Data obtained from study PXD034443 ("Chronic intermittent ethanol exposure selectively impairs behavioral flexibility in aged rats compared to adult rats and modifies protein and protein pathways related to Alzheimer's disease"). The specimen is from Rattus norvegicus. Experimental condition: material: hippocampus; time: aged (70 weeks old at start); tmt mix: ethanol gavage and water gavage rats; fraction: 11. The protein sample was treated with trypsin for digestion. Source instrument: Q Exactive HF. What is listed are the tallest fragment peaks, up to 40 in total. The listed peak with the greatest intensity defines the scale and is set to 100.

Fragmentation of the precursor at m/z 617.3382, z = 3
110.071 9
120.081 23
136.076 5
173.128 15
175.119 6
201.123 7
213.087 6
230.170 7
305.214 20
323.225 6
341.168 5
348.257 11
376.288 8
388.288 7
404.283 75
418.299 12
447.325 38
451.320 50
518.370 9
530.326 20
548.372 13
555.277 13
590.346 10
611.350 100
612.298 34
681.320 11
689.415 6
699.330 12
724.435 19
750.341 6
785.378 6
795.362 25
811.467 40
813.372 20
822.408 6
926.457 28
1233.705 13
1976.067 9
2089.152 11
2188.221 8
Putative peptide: (+304.21)-VC(+47.98)GSNLLSIC(+57.02)K(+304.21)
Match probability: 90%
Molecular formula: C65[13C]14H138N16[15N]4O25S2
Observed mass: 1848.993 Da
Fragment assignments: int LS-CO = 173.13; int LS = 201.12; cleaved tag = 305.21; a1 = 376.29; b1 = 404.28; y1 = 451.32; b2 = 555.28; y2 = 611.35; b3 = 612.30; b4-H2O = 681.32; b4 = 699.33; y3 = 724.44; a5 = 785.38; b5-H2O = 795.36; y4 = 811.47; b5 = 813.37; b6 = 926.46